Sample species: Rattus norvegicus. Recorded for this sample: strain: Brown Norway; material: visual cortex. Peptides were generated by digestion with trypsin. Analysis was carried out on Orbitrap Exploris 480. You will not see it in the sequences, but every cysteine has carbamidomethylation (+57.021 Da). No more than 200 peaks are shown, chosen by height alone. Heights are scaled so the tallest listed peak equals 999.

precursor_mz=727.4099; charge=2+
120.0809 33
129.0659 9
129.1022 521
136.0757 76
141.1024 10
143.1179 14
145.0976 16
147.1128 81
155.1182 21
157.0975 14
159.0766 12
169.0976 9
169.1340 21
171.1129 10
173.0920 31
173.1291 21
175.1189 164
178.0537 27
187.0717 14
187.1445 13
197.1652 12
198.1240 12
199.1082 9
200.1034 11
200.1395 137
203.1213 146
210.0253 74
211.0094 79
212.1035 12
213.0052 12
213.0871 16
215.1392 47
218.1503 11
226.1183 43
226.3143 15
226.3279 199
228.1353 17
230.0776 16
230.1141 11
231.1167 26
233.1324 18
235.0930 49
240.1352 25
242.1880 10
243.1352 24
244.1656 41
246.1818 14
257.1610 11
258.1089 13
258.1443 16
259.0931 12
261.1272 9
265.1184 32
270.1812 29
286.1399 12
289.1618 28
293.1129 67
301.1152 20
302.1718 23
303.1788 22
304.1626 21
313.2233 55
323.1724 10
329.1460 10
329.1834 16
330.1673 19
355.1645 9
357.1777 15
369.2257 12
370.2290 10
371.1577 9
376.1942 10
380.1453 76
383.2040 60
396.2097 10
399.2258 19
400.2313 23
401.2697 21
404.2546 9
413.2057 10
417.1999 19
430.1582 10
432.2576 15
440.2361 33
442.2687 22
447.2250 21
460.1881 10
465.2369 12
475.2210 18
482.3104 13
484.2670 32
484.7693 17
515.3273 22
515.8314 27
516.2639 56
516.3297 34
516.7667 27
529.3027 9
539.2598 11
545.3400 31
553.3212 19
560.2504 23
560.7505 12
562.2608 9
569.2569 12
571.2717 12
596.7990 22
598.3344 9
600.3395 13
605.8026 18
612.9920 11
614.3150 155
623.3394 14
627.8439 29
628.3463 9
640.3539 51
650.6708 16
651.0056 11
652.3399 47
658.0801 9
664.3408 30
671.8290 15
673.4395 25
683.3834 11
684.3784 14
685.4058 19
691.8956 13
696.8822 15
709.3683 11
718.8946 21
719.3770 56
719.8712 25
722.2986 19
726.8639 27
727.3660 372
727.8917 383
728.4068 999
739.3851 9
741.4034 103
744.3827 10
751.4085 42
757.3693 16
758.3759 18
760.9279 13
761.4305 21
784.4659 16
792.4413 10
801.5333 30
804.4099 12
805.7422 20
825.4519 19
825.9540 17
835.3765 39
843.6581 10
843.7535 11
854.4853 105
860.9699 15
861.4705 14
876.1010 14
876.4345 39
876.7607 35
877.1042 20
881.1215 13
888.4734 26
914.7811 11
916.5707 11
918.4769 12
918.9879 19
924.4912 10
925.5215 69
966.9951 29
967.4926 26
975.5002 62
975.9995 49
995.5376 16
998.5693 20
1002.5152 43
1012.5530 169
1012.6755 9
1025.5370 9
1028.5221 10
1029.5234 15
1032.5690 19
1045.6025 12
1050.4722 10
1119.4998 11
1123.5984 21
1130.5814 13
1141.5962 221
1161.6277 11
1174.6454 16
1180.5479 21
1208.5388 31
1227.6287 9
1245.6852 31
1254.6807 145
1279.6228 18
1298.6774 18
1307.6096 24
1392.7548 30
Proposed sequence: AKIESALTSLHQR - confident
Mods: none; Elemental formula: C62H108N20O20; Calculated mass: 1452.8049 Da; Share of listed intensity explained: 19%; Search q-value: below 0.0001; Protein: Neuronal pentraxin-1 (Nptx1, P47971); Protein positions: 199-211; Protein's organism: Rattus norvegicus
Matched peaks:
y_1: 175.1189
b_2: 200.1395
internal-LTS: 302.1718
b_3: 313.2233
internal-IES: 330.1673
b_8-NH3++: 399.2258
y_3: 440.2361
b_4: 442.2687
b_5: 529.3027
y_4: 553.3212
b_6: 600.3395
y_11++: 627.8439
y_11++ 13C: 628.3463
y_5: 640.3539
y_12-NH3++: 683.3834
y_12++: 691.8956
prec-NH3++: 718.8946
y_6: 741.4034
y_7: 854.4853
y_8: 925.5215
y_9: 1012.5530
y_10: 1141.5962
y_11: 1254.6807